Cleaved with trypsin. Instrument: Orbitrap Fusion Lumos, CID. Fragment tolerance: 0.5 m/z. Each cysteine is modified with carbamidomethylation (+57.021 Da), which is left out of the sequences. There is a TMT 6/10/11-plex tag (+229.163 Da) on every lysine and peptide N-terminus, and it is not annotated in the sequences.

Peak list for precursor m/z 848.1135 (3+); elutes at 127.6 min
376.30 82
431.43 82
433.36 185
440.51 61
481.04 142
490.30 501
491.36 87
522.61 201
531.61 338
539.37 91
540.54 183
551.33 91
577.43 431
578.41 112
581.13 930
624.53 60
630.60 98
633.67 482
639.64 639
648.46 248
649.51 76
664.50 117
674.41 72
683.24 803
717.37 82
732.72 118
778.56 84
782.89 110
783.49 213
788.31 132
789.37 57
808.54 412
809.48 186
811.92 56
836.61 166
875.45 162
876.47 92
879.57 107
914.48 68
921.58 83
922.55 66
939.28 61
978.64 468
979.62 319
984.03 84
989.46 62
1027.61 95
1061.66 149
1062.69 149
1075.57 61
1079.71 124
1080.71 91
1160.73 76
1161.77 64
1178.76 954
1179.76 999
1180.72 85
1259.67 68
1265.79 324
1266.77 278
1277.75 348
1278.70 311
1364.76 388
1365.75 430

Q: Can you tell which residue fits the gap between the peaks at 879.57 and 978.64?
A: For a gap of 99.07, the match is valine (V), with residue mass 99.07.

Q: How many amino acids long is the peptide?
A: It has 21 residues.

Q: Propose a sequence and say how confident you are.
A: TGYLNTVTVSPDGSLCASGGK - 99%

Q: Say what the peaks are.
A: 376.30: y1; 433.36: y2; 490.30: y3; 577.43: y4; 648.46: y5; 808.54: y6; 921.58: y7; 1277.75: y11; 639.64: y11²⁺; 1364.76: y12; 683.24: y12²⁺; 732.72: y13²⁺; 782.89: y14²⁺; 551.33: b3; 664.50: b4; 778.56: b5; 879.57: b6; 440.51: b6²⁺; 978.64: b7; 1079.71: b8; 540.54: b8²⁺; 1178.76: b9; 1265.79: b10; 633.67: b10²⁺; 1259.67: y11-H2O; 1061.66: b8-H2O; 1160.73: b9-H2O; 624.53: b10-H2O²⁺; 939.28: b16-H2O²⁺; 630.60: y11-H2O²⁺ or y5-H2O; 491.36: y3+i; 578.41: y4+i; 649.51: y5+i; 809.48: y6+i; 979.62: b7+i; 1080.71: b8+i; 1266.77: b10+i; 1278.70: y11+i